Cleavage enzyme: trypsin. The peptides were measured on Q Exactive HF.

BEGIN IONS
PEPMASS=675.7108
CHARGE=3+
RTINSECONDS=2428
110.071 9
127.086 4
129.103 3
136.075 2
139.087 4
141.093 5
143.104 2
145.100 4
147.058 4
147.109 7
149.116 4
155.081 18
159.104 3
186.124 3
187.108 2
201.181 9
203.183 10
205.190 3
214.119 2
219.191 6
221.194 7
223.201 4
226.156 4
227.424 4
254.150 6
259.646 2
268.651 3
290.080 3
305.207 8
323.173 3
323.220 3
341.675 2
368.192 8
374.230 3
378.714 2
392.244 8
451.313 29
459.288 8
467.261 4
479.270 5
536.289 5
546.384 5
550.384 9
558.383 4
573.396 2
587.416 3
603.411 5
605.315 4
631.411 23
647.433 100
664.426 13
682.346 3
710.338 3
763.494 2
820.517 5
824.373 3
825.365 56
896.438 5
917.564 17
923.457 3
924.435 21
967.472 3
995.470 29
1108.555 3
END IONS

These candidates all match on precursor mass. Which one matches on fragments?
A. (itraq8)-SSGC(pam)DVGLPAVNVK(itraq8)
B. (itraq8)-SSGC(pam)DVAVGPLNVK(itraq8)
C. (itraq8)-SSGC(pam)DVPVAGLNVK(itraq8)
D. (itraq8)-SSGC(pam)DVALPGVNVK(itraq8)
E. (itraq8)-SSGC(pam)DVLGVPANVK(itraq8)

The answer is D, (itraq8)-SSGC(pam)DVALPGVNVK(itraq8). Matches (b and y ions) = 10 for A, 10 for B, 9 for C, 15 for D and 9 for E.

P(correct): 90%
Assigned peaks: {"451.313": "y1", "550.384": "y2", "664.426": "y3", "763.494": "y4", "820.517": "y5", "917.564": "y6", "459.288": "y6^2+", "392.244": "b1", "479.270": "b2", "536.289": "b3", "710.338": "b4", "825.365": "b5", "924.435": "b6", "995.470": "b7", "1108.555": "b8", "682.346": "a4", "896.438": "a6", "967.472": "a7", "254.150": "internal PGV", "368.192": "internal PGVN", "467.261": "internal PGVNV"}